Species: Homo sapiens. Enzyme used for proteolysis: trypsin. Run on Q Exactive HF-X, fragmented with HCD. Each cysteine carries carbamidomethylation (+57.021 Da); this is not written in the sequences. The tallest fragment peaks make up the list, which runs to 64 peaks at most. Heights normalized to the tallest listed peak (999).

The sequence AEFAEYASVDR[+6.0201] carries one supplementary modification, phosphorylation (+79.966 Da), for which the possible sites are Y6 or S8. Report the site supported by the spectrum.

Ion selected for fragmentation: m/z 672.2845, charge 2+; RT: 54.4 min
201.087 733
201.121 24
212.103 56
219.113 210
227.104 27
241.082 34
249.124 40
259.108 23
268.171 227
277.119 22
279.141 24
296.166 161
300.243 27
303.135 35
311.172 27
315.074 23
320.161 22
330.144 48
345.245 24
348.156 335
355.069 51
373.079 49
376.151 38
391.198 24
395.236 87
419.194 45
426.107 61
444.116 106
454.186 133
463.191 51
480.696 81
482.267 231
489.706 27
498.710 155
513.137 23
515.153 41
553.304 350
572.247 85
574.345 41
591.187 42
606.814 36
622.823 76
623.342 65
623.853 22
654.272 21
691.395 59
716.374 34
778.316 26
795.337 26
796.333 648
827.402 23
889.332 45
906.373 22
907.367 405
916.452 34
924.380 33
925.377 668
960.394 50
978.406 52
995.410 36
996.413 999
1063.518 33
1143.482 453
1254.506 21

Localized to Y6: AEFAEY[+79.9663]ASVDR[+6.0201]. The ions y4 at 482.267 and y5 at 553.304 fit Y6 and not S8.

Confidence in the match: 99%
Peaks accounted for: {"296.166": "y2", "395.236": "y3", "482.267": "y4", "553.304": "y5", "796.333": "y6", "925.377": "y7", "463.191": "y7(2+)", "996.413": "y8", "498.710": "y8(2+)", "1143.482": "y9", "572.247": "y9(2+)", "201.087": "b2", "348.156": "b3", "419.194": "b4", "279.141": "y2-NH3", "778.316": "y6-H2O", "907.367": "y7-H2O", "454.186": "y7-H2O(2+)", "978.406": "y8-H2O", "489.706": "y8-H2O(2+)", "1254.506": "y10-H2O", "330.144": "b3-H2O", "320.161": "a3", "391.198": "a4", "219.113": "int FA", "249.124": "int EF-CO", "259.108": "int EF-H2O", "277.119": "int EF", "315.074": "int Y[+79.9663]A", "355.069": "int EY[+79.9663]-H2O", "373.079": "int EY[+79.9663]", "426.107": "int AEY[+79.9663]-H2O", "444.116": "int AEY[+79.9663]", "515.153": "int AEY[+79.9663]A", "591.187": "int FAEY[+79.9663]"}